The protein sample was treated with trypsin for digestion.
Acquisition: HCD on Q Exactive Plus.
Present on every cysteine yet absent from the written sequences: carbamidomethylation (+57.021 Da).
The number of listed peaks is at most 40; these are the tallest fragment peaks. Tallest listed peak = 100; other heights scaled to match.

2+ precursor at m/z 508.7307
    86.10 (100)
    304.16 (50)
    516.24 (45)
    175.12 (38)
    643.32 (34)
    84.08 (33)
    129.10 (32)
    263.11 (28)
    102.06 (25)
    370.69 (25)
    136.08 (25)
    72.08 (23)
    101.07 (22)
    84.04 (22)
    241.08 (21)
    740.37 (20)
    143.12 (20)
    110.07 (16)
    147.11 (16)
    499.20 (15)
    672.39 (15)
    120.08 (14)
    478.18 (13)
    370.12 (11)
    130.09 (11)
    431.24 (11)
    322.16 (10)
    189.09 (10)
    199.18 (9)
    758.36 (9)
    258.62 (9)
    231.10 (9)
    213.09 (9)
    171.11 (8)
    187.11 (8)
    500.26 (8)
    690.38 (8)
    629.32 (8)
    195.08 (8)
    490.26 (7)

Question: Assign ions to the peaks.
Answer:
  86.10 imm. L/I
  304.16 y(2)
  516.24 y(4)
  175.12 y(1)
  102.06 a(1)
  84.04 imm. E-H2O
  241.08 b(2)-H2O
  370.12 b(3)-H2O
  258.62 y(4) 2+
  231.10 a(2)
  213.09 int(PD)
  629.32 y(5)

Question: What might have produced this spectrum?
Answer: EEELPDER 99%